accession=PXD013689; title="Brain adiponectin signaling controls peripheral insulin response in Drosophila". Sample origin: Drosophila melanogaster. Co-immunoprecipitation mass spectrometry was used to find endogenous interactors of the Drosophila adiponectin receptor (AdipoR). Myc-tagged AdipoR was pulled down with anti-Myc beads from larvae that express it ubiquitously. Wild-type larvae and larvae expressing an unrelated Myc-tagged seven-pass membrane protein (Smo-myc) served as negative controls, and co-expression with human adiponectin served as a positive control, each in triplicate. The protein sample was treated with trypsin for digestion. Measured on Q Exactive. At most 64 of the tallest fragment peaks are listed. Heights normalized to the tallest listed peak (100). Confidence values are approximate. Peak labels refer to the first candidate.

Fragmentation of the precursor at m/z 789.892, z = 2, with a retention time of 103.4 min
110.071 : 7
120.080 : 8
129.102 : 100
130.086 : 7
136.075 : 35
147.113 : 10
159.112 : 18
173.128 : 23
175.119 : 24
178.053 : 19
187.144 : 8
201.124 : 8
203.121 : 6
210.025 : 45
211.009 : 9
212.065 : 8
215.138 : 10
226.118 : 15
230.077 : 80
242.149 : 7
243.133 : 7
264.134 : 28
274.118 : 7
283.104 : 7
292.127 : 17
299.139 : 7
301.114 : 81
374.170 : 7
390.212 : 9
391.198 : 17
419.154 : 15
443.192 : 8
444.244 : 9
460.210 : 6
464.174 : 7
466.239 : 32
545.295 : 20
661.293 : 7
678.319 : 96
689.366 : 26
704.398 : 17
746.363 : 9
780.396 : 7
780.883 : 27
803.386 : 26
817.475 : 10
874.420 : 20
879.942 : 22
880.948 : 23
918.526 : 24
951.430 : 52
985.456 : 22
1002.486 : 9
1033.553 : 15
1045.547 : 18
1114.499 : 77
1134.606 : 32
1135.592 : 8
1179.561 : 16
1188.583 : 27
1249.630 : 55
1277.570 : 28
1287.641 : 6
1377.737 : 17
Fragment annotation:
129.10  y1-H2O+
130.09  y1-NH3+
136.08  immonium Y
147.11  y1+
226.12  internal-AGP
264.13  a2+
274.12  b2-H2O+
292.13  b2+
374.17  b3-NH3+
390.21  y3+
391.20  b3+
746.36  y6+
780.88  precursor-H2O++
803.39  y7+
874.42  y8+
985.46  y9-NH3+
1002.49  y9+
1188.58  y11+
1287.64  y12+
ID: QYVSVQAGPQMWGK
Assignment confidence: 99%
Calculated mass: 1577.7660 Da
Share of listed intensity explained: 28%
Bond coverage: 8 of 13
Probable second peptide in the scan: SLKDTDTLESLSLR (2+, m/z 789.42): y1+ 175.12, b2+ 201.12, b4+ 444.24, b5+ 545.30, y7+ 817.48, y8+ 918.53, y9+ 1033.55, y10+ 1134.61, y11+ 1249.63